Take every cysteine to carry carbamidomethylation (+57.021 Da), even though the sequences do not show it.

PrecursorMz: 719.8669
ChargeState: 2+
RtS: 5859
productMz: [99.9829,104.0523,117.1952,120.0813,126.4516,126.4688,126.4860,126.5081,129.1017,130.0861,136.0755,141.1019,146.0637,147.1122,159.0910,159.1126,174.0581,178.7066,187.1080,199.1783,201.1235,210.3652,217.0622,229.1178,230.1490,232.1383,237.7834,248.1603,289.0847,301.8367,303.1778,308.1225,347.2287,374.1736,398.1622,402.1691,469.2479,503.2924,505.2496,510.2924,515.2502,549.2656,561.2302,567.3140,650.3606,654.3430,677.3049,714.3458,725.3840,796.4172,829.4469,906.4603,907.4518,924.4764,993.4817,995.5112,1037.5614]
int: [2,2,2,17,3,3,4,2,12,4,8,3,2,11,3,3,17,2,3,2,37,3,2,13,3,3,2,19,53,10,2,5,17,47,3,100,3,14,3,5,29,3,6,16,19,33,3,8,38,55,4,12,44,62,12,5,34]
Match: (+42.01)-MDLIQAASGYVTK
ID confidence: 0.99
Calculated monoisotopic mass: 1437.7174 Da | Precursor mass error: +1.3 ppm | Share of listed intensity explained: 81% | Bond coverage: 12 of 12 | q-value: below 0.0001 | From protein: Vacuolar protein sorting-associated protein 45 (SMACR_05365, A0A8S8ZLG8) | Neutral mass: 1437.719 Da
Assigned peaks:
y1	147.11
y2	248.16
y3	347.23
y4	510.29
y5	567.31
y6	654.34
y7	725.38
y8	796.42
y9	924.48
y10	1037.56
b1	174.06
b2	289.08
b3	402.17
b4	515.25
b6	714.35
y1-H2O	129.10
y1-NH3	130.09
y2-H2O	230.15
y9-H2O	906.46
y9-NH3	907.45
a1	146.06
a3	374.17
VT internal	201.12
SGY internal	308.12
imm(M)	104.05
imm(Y)	136.08
Likely co-fragmented peptide: DLDKPFLM(+15.99)SVEDVFSIAGR (3+), giving b2 229.12, y2 232.14, y3 303.18, y5 503.29, y6 650.36, b7 829.45

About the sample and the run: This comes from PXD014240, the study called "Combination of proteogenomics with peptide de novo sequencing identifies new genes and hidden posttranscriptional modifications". The biological source of the sample is Sordaria macrospora. Protease used: trypsin.